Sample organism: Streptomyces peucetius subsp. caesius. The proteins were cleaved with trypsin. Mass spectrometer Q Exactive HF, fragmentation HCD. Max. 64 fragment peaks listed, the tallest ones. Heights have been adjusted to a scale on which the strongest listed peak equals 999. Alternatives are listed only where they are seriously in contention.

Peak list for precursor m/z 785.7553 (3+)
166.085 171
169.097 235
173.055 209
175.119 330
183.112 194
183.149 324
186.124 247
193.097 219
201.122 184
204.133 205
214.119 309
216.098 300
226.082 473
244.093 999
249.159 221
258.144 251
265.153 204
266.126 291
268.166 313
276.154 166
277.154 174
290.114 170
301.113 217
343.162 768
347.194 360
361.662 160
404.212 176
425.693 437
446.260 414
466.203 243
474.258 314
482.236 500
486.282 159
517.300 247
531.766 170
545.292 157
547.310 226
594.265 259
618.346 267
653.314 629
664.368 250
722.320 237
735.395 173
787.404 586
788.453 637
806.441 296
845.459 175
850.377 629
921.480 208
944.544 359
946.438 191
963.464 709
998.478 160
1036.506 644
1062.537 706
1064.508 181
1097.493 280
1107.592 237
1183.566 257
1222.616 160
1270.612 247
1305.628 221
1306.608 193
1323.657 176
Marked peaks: [(276.15, "y2 +EK"), (347.19, "y3 +A"), (446.26, "y4 +V"), (547.31, "y5 +T"), (618.35, "y6 +A"), (788.45, "y8 +GL"), (944.54, "y10 +GV"), (1107.59, "y11 +Y"), (1222.62, "y12 +D"), (1323.66, "y13 +T"), (258.14, "y2-H2O"), (265.15, "y5-H2O 2+"), (545.29, "y11-H2O 2+"), (268.17, "b2-NH3")]
Ranking:
1) K(cam)VYLIDDKTDYGVGLATVAEK	uncertain, 50%
2) (cam)-KVYLIDDKTDYGVGLATVAEK	uncertain, 40%